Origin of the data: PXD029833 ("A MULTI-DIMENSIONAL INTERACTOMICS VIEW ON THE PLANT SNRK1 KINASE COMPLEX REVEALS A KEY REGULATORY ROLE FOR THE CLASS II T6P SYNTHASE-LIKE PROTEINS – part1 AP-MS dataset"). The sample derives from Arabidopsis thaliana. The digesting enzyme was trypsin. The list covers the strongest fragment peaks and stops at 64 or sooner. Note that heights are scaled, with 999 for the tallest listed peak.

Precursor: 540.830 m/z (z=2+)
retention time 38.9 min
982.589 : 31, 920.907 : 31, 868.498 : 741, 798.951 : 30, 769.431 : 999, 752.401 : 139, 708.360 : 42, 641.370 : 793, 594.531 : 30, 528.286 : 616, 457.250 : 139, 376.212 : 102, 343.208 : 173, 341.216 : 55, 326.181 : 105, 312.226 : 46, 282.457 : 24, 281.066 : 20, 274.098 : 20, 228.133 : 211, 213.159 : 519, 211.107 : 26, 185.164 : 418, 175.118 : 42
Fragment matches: 175.118: y1, 185.164: a2, 213.159: b2, 228.133: int. VQ, 312.226: b3, 326.181: y3-NH3, 341.216: int. LVQ, 343.208: y3, 457.250: y4, 528.286: y5, 641.370: y6, 752.401: y7-NH3, 769.431: y7, 868.498: y8
Possible sequences:
  VLVQIANPAR [firm, 99%]
PTMs: none
Elemental formula: C48H85N15O13
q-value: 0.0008
Residues the ladder does not order: V1-L2, P8-A9